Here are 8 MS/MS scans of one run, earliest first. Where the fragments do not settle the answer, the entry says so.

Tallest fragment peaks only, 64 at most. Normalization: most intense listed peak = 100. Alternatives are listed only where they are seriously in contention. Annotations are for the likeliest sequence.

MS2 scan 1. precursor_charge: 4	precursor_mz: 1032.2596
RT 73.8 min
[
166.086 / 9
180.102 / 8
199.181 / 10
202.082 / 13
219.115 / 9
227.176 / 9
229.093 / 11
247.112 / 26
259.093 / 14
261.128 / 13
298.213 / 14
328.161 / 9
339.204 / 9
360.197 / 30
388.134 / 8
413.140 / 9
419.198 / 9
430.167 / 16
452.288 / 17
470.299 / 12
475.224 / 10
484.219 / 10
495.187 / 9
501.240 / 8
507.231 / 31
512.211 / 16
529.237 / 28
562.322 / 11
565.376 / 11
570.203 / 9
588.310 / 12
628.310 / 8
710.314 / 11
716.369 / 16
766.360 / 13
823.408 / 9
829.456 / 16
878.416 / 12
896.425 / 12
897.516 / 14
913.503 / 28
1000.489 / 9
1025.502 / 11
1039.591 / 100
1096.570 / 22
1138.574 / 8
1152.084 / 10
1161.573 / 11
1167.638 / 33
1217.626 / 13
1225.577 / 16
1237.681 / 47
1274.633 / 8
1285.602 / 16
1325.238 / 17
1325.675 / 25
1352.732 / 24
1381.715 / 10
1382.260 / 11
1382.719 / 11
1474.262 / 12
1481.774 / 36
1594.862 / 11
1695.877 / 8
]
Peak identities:
* 562.322 = y(5)
* 878.416 = y(8) +NSN(deam)
* 1225.577 = y(11) +TM(ox)V
* 1096.570 = y(20)(2+)
* 1274.633 = y(23)(2+) +DIQ
* 1381.715 = y(25)(2+) +IT
* 1474.262 = y(27)(2+) +GQ
* 202.082 = b(2) +SN
* 430.167 = b(4) +NN
* 529.237 = b(5) +V
* 628.310 = b(6) +V
* 180.102 = y(3)-18(2+)
* 1161.573 = y(11)-64
* 1152.084 = y(21)-17(2+)
* 413.140 = b(4)-17
* 512.211 = b(5)-17
* 501.240 = a(5)
First choice: SNNNVVTSSFEGQITDIQPLDKGETLITM(ox)VNSN(deam)GKETK - 75%; SNNNVVTSSFEGQITDIQPLDKGETLITM(ox)VN(deam)SNGKETK - 10%

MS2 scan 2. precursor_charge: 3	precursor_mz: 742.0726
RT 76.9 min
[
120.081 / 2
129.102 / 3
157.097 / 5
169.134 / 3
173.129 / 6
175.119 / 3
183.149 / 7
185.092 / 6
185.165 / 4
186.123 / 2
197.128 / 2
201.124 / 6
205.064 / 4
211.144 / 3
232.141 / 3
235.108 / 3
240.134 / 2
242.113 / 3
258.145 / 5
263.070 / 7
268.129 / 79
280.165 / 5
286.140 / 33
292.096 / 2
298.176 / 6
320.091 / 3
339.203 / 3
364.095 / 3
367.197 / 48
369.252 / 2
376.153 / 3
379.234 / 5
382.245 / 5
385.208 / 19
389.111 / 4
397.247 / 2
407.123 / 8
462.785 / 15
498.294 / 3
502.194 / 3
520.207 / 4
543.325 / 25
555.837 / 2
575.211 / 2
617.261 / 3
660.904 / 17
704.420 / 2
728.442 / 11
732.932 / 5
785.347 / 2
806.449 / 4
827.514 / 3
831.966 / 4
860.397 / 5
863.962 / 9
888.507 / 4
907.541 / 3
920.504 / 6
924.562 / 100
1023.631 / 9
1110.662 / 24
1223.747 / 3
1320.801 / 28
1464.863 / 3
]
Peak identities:
* 175.119 = y(1) +R
* 232.141 = y(2) +G
* 543.325 = y(5) +PTL
* 728.442 = y(7) +GK
* 827.514 = y(8) +V
* 924.562 = y(9) +P
* 462.785 = y(9)(2+)
* 1023.631 = y(10) +V
* 1110.662 = y(11) +S
* 555.837 = y(11)(2+)
* 1223.747 = y(12) +I
* 1320.801 = y(13) +P
* 660.904 = y(13)(2+)
* 704.420 = y(14)(2+) +S
* 1464.863 = y(15) +G
* 732.932 = y(15)(2+)
* 806.449 = y(16)(2+) +M(ox)
* 863.962 = y(17)(2+) +D
* 920.504 = y(18)(2+) +I
* 185.092 = b(2) +(fo)-GV
* 286.140 = b(3) +T
* 385.208 = b(4) +V
* 498.294 = b(5) +I
* 907.541 = y(9)-17
* 831.966 = y(17)-64(2+)
* 888.507 = y(18)-64(2+)
* 268.129 = b(3)-18
* 367.197 = b(4)-18
* 157.097 = a(2)
* 258.145 = a(3)
* 169.134 = VP-28 internal
* 173.129 = VT-28 internal
* 183.149 = PI-28 internal
* 186.123 = GK internal
* 197.128 = VP internal
* 201.124 = VT internal
* 205.064 = M(ox)G internal
* 211.144 = PI internal
* 242.113 = GSP internal
* 263.070 = DM(ox) internal
* 280.165 = SPI-18 internal
* 292.096 = M(ox)GS internal
* 298.176 = SPI internal
* 320.091 = DM(ox)G internal
* 376.153 = IDM(ox) internal
* 382.245 = PVGK internal
* 397.247 = PISV internal
* 407.123 = DM(ox)GS internal
First choice: (fo)-GVTVIDM(ox)GSPISVPVGKPTLGR - 80%

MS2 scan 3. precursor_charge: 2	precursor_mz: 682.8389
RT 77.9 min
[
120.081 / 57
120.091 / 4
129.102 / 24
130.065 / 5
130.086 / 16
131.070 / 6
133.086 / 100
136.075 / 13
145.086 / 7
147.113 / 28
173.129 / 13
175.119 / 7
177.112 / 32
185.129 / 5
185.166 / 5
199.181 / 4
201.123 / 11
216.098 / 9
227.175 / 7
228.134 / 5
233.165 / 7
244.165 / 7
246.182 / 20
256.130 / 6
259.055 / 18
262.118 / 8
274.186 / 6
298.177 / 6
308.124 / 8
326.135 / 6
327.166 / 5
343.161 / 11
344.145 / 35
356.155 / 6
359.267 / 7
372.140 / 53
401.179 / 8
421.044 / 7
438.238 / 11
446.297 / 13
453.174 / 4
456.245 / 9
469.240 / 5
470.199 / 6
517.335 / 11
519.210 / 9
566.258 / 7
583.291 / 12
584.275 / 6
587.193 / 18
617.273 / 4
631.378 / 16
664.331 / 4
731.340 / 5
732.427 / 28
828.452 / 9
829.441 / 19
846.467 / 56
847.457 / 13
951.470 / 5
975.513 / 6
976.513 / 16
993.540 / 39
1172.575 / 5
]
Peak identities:
* 147.113 = y(1) +K
* 246.182 = y(2) +V
* 359.267 = y(3) +I
* 446.297 = y(4) +S
* 517.335 = y(5) +A
* 631.378 = y(6) +N
* 732.427 = y(7) +T
* 846.467 = y(8) +N
* 993.540 = y(9) +F
* 259.055 = b(2) +(fo)-DD
* 372.140 = b(3) +L
* 519.210 = b(4) +F
* 129.102 = y(1)-18
* 130.086 = y(1)-17
* 828.452 = y(8)-18
* 829.441 = y(8)-17
* 976.513 = y(9)-17
* 344.145 = a(3)
* 173.129 = SI-28 internal
* 201.123 = SI internal
* 216.098 = NT internal
* 262.118 = FN internal
* 401.179 = NTNA internal
* 120.081 = imm F
First choice: (fo)-DDLFNTNASIVK - 90%
Share of listed intensity explained: 57%
Backbone bonds with an ion: 10 of 11
Residues the ladder does not order: D1-D2

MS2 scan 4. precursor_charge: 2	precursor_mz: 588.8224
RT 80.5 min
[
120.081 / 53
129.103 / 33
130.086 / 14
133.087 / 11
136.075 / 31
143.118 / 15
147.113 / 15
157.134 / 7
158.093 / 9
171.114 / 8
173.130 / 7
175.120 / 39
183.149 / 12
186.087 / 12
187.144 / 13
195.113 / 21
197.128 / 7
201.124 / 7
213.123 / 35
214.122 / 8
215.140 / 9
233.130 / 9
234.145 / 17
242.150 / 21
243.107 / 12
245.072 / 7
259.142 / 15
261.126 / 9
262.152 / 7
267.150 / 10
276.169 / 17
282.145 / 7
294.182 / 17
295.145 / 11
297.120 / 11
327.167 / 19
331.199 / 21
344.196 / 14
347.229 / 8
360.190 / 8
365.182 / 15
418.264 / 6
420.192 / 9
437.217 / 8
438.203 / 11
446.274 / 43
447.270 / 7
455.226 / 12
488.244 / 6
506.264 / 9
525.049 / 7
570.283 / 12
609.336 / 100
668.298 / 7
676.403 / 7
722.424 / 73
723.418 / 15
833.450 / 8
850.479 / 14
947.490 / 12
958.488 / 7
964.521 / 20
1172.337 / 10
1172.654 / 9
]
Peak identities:
* 175.120 = y(1) +R
* 276.169 = y(2) +T
* 446.274 = y(4) +GL
* 609.336 = y(5) +Y
* 722.424 = y(6) +L
* 850.479 = y(7) +Q
* 964.521 = y(8) +N
* 213.123 = b(2) +(fo)-IA
* 327.167 = b(3) +N
* 455.226 = b(4) +Q
* 158.093 = y(1)-17
* 259.142 = y(2)-17
* 833.450 = y(7)-17
* 947.490 = y(8)-17
* 195.113 = b(2)-18
* 437.217 = b(4)-18
* 438.203 = b(4)-17
* 143.118 = GL-28 internal
* 171.114 = GL internal
* 186.087 = AN internal
* 187.144 = LT-28 internal
* 197.128 = LT-18 internal
* 215.140 = LT internal
* 242.150 = QL internal
* 243.107 = NQ internal
* 136.075 = imm Y
First choice: (fo)-IANQLYGLTR - 80%

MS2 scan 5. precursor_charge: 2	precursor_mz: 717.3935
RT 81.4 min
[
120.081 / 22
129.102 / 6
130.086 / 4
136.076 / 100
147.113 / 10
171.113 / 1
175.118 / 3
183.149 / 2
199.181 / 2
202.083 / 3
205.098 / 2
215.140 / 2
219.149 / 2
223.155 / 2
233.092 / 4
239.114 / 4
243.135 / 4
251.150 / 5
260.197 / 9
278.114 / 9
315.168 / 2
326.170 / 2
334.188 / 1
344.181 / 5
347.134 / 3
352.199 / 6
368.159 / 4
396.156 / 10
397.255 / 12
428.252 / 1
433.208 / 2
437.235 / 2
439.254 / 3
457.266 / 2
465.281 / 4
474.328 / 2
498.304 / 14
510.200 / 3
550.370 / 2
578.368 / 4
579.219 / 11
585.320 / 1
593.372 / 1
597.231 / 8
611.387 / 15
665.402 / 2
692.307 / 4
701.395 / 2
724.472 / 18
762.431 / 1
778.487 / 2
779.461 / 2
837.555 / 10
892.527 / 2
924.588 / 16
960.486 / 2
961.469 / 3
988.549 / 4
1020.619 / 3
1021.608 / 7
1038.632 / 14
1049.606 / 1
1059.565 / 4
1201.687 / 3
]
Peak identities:
* 147.113 = y(1) +K
* 260.197 = y(2) +L
* 397.255 = y(3) +H
* 498.304 = y(4) +T
* 611.387 = y(5) +L
* 724.472 = y(6) +L
* 837.555 = y(7) +L
* 924.588 = y(8) +S
* 1038.632 = y(9) +N
* 1201.687 = y(10) +Y
* 233.092 = b(2) +(fo)-GF
* 396.156 = b(3) +Y
* 510.200 = b(4) +N
* 597.231 = b(5) +S
* 129.102 = y(1)-18
* 130.086 = y(1)-17
* 593.372 = y(5)-18
* 1020.619 = y(9)-18
* 1021.608 = y(9)-17
* 579.219 = b(5)-18
* 692.307 = b(6)-18
* 205.098 = a(2)
* 368.159 = a(3)
* 202.083 = NS internal
* 215.140 = LT internal
* 223.155 = HL-28 internal
* 239.114 = TH internal
* 251.150 = HL internal
* 278.114 = YN internal
* 315.168 = NSL internal
* 334.188 = LTH-18 internal
* 352.199 = LTH internal
* 428.252 = NSLL internal
* 465.281 = LLTH internal
* 120.081 = imm F
* 136.076 = imm Y
First choice: (fo)-GFYNSLLLTHLK - 90%
Share of listed intensity explained: 84%
Backbone bonds with an ion: 10 of 11
Residues the ladder does not order: G1-F2

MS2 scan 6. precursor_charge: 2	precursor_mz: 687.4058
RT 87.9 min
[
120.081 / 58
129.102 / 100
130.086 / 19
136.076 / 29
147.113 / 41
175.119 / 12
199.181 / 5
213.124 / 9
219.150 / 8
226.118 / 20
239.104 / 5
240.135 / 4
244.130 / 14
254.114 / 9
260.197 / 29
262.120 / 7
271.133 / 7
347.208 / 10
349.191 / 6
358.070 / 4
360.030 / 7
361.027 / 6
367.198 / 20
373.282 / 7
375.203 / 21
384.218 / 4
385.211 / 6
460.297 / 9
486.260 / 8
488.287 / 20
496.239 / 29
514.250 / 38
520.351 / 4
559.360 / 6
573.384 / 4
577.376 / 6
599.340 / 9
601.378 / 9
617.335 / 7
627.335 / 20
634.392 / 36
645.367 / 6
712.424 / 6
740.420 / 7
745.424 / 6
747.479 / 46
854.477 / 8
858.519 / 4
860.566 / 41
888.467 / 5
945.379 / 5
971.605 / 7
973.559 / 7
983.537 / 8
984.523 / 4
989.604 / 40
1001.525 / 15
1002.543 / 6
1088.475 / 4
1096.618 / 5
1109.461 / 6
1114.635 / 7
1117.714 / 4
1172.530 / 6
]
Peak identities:
* 147.113 = y(1) +K
* 260.197 = y(2) +I
* 373.282 = y(3) +I
* 520.351 = y(4) +F
* 577.376 = y(5) +G
* 634.392 = y(6) +G
* 747.479 = y(7) +L
* 860.566 = y(8) +I
* 989.604 = y(9) +E
* 1117.714 = y(10) +K
* 559.360 = y(10)(2+)
* 385.211 = b(3) +(fo)-IDK
* 514.250 = b(4) +E
* 627.335 = b(5) +I
* 740.420 = b(6) +L
* 854.477 = b(8) +GG
* 1001.525 = b(9) +F
* 1114.635 = b(10) +I
* 129.102 = y(1)-18
* 130.086 = y(1)-17
* 971.605 = y(9)-18
* 239.104 = b(2)-18
* 367.198 = b(3)-18
* 496.239 = b(4)-18
* 983.537 = b(9)-18
* 984.523 = b(9)-17
* 1096.618 = b(10)-18
* 486.260 = a(4)
* 599.340 = a(5)
* 712.424 = a(6)
* 244.130 = DK internal
* 262.120 = GGF internal
* 375.203 = LGGF internal
* 120.081 = imm F
First choice: (fo)-IDKEILGGFIIK - 90%
Share of listed intensity explained: 74%
Backbone bonds with an ion: 10 of 11
Residues the ladder does not order: I1-D2

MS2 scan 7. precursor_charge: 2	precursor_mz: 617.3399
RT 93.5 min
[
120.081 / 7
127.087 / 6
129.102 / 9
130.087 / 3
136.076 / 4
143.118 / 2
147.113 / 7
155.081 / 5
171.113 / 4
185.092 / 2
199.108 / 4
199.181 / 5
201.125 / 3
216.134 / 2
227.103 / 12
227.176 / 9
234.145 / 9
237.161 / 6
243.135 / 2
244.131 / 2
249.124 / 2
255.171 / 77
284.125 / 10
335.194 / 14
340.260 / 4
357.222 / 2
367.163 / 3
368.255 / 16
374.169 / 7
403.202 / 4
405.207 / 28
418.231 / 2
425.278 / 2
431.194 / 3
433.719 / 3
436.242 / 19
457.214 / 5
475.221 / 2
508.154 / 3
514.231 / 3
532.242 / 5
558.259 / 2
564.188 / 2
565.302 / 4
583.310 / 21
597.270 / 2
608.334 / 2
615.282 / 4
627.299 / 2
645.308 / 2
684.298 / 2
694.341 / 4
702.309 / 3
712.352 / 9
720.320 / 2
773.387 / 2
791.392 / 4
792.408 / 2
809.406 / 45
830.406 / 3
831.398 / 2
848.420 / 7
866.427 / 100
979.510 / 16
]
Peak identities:
* 147.113 = y(1) +K
* 234.145 = y(2) +S
* 335.194 = y(3) +T
* 436.242 = y(4) +T
* 583.310 = y(5) +F
* 712.352 = y(6) +E
* 809.406 = y(7) +P
* 405.207 = y(7)(2+)
* 866.427 = y(8) +G
* 433.719 = y(8)(2+)
* 979.510 = y(9) +L
* 255.171 = b(2) +(fo)-IL
* 368.255 = b(3) +L
* 425.278 = b(4) +G
* 129.102 = y(1)-18
* 130.087 = y(1)-17
* 216.134 = y(2)-18
* 418.231 = y(4)-18
* 565.302 = y(5)-18
* 694.341 = y(6)-18
* 791.392 = y(7)-18
* 848.420 = y(8)-18
* 237.161 = b(2)-18
* 227.176 = a(2)
* 340.260 = a(3)
* 608.334 = precursor-18(2+)
* 127.087 = GP-28 internal
* 143.118 = LG-28 internal
* 155.081 = GP internal
* 171.113 = LG internal
* 199.108 = PE-28 internal
* 227.103 = PE internal
* 249.124 = FT internal
* 284.125 = GPE internal
* 431.194 = GPEF internal
* 475.221 = PEFT internal
* 120.081 = imm F
First choice: (fo)-ILLGPEFTTSK - 85%
Share of listed intensity explained: 86%
Backbone bonds with an ion: 9 of 10
Residues the ladder does not order: I1-L2

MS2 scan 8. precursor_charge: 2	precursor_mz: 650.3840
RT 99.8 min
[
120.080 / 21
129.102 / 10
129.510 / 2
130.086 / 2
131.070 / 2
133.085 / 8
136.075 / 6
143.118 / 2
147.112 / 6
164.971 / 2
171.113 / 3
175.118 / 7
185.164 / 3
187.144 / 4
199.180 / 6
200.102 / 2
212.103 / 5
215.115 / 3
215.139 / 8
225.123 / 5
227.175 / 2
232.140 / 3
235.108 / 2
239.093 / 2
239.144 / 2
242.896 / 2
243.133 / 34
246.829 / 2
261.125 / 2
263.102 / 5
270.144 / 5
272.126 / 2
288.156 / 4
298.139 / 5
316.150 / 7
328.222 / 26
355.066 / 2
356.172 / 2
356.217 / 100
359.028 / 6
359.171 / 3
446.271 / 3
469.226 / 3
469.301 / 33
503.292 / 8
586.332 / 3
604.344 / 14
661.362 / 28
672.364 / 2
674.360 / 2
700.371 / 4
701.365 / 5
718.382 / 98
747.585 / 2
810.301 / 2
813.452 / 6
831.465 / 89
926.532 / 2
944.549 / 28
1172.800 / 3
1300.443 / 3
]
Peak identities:
* 175.118 = y(1) +R
* 232.140 = y(2) +G
* 446.271 = y(4) +TL
* 503.292 = y(5) +G
* 604.344 = y(6) +T
* 661.362 = y(7) +G
* 718.382 = y(8) +G
* 831.465 = y(9) +L
* 944.549 = y(10) +I
* 243.133 = b(2) +(fo)-TL
* 356.217 = b(3) +L
* 469.301 = b(4) +I
* 215.115 = y(2)-17
* 586.332 = y(6)-18
* 700.371 = y(8)-18
* 813.452 = y(9)-18
* 926.532 = y(10)-18
* 225.123 = b(2)-18
* 215.139 = a(2)
* 328.222 = a(3)
* 143.118 = LG-28 internal
* 171.113 = LG internal
* 199.180 = LL-28 internal
* 227.175 = LL internal
First choice: (fo)-TLLILGGTGTLGR - 45%; (fo)-TLLIIGGTGTLGR - 45%

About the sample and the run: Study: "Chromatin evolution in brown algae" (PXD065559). The study surveys histone post-translational modifications across brown algae and an outgroup to trace chromatin evolution. Histones from fertile gametophytes of several species were profiled by mass spectrometry to identify modifications, alongside ChIP-seq and RNA-seq. Experimental condition: organism: Undaria pinnatifida; medium: Provasoli enriched seawater; extract: acid-extracted histones, in-gel trypsin digest; method: Orbitrap Astral, data-dependent acquisition. Protein digestion was performed with trypsin. Fragmentation by HCD.